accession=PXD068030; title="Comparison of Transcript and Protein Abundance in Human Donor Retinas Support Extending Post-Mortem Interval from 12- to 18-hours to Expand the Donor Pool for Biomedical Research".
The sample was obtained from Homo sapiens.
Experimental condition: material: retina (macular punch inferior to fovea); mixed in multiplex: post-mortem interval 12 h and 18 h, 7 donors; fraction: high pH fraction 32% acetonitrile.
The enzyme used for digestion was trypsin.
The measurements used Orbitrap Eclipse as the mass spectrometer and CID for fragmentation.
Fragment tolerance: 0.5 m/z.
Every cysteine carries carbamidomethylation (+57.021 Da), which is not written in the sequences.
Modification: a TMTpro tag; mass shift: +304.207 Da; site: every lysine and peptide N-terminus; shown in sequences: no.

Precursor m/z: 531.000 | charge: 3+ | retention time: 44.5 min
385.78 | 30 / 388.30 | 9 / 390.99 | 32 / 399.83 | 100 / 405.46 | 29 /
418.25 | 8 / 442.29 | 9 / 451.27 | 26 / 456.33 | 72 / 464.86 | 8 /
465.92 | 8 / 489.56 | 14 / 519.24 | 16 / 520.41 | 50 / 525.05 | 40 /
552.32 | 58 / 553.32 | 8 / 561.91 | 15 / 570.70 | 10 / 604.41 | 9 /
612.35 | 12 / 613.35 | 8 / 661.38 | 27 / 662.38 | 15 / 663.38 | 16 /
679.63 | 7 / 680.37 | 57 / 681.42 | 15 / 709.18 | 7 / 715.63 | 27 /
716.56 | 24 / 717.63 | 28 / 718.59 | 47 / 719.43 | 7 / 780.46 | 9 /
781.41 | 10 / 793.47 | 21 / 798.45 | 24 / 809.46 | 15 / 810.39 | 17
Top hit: SVIGHLQTK [0.99]
Mods: only the fixed ones
Calculated monoisotopic mass: 1589.9750 Da
Bonds covered: 6 of 8
Protein match: Isocitrate dehydrogenase [NAD] subunit beta, mitochondrial (IDH3B, O43837)
Organism: Homo sapiens
Order not fixed by the main ion series: S1-I3
Annotated peaks:
- b(5)++, 399.83
- y(1), 451.27
- b(6)++, 456.33
- b(7)++, 520.41
- precursor-H2O+++, 525.05
- y(2), 552.32
- y(2) M+1, 553.32
- b(8)-H2O++, 561.91
- b(8)++, 570.70
- b(3), 604.41
- b(4), 661.38
- y(3)-NH3, 663.38
- y(3), 680.37
- y(3) M+1, 681.42
- b(5)-H2O, 780.46
- y(4), 793.47
- b(5), 798.45